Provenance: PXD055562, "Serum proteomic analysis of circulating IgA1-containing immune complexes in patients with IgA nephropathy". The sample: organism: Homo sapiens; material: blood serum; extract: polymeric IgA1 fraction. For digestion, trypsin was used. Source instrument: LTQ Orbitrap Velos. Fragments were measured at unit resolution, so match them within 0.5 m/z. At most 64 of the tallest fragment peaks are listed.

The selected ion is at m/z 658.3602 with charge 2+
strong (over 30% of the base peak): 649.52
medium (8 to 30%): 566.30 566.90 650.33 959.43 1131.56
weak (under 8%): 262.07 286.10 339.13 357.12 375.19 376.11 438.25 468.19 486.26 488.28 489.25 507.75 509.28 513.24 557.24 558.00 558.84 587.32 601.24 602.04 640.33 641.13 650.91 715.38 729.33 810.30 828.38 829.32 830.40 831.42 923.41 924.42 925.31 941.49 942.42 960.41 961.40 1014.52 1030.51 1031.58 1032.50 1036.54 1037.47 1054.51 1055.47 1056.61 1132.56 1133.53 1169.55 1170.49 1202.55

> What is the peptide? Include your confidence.
IATAEDQVLLDK 99%

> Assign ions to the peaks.
262.07 → y(2)
375.19 → y(3)
488.28 → y(4)
587.32 → y(5)
715.38 → y(6)
830.40 → y(7)
959.43 → y(8)
1030.51 → y(9)
1131.56 → y(10)
566.30 → y(10)^2+
602.04 → y(11)^2+
601.24 → b(6)
729.33 → b(7)
828.38 → b(8)
1054.51 → b(10)
1169.55 → b(11)
557.24 → y(10)-H2O^2+
1036.54 → b(10)-H2O
649.52 → p-H2O^2+
376.11 → y(3) 13C
489.25 → y(4) 13C
829.32 → b(8) 13C
831.42 → y(7) 13C
960.41 → y(8) 13C
1031.58 → y(9) 13C
1055.47 → b(10) 13C
1132.56 → y(10) 13C
1170.49 → b(11) 13C

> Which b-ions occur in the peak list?
b6, b7, b8, b10 and b11.

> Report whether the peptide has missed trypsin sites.
None present.